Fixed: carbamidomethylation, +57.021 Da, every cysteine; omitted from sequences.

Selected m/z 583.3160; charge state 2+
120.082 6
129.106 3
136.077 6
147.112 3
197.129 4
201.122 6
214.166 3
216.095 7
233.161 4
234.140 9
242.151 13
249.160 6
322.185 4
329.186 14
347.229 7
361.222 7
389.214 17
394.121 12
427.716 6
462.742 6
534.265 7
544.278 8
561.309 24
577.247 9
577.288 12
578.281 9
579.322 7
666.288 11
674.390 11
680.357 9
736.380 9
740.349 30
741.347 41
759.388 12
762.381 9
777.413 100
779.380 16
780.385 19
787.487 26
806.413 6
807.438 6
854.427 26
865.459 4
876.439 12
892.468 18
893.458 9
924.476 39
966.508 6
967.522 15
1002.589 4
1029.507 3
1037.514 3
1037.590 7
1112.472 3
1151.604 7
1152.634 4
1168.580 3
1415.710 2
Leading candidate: GAIFPTFTSPK [0.99]
Chemical formula: C56H84N12O15 | Calculated mass: 1164.6179 Da | Error: -0.4 ppm | Share of listed intensity explained: 34% | Cleavages seen: 5 of 10 | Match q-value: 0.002 | Precursor neutral mass: 1164.617 Da
Annotation: 147.112 [y1+], 579.322 [y5+], 680.357 [y6+], 777.413 [y7+], 924.476 [y8+], 462.742 [y8++], 242.151 [b3+], 389.214 [b4+], 561.309 [y5-H2O+], 361.222 [a4+], 120.082 [imm. F]

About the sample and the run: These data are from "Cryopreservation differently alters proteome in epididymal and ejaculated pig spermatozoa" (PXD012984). The sample material stems from Sus scrofa domesticus. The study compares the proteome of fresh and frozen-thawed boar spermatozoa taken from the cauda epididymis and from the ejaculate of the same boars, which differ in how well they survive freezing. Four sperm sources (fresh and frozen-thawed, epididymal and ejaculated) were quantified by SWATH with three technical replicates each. Conditions of this sample: material: spermatozoa. enzyme=trypsin. Measured on TripleTOF 5600.